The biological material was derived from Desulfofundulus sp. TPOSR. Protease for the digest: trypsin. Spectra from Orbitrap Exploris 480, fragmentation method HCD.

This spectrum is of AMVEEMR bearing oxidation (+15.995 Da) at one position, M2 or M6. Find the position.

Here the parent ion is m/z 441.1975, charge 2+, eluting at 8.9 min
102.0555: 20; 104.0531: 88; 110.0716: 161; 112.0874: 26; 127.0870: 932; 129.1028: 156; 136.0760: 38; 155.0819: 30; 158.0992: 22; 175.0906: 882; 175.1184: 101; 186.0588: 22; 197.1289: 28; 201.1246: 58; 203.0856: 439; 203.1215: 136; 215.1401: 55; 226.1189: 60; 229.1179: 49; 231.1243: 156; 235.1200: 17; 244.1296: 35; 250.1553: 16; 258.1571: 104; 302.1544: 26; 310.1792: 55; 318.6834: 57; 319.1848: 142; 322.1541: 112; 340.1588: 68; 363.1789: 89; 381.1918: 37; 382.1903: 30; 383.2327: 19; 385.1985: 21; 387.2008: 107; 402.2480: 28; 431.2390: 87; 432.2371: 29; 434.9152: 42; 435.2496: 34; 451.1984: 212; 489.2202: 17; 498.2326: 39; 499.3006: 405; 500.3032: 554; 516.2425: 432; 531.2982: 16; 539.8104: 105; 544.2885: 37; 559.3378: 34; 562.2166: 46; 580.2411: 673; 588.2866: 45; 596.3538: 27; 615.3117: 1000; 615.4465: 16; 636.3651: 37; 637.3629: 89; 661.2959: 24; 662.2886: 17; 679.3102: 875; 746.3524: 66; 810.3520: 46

b2 at 203.0856, y4 at 580.2411 and y5 at 679.3102 will fit M6 but will not fit M2. The modification is placed on M6, which gives AMVEEM[Oxidation]R.

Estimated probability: 99%
Annotation: {"102.0555": "Imm-E", "104.0531": "Imm-M", "112.0874": "Imm-R-NH3", "175.0906": "a2", "175.1184": "y1", "203.0856": "b2", "258.1571": "y2-CH4SO", "302.1544": "b3", "322.1541": "y2", "340.1588": "y5^2+", "387.2008": "y3-CH4SO", "451.1984": "y3", "516.2425": "y4-CH4SO", "580.2411": "y4", "615.3117": "y5-CH4SO", "661.2959": "y5-H2O", "662.2886": "y5-NH3", "679.3102": "y5", "746.3524": "y6-CH4SO", "810.3520": "y6"}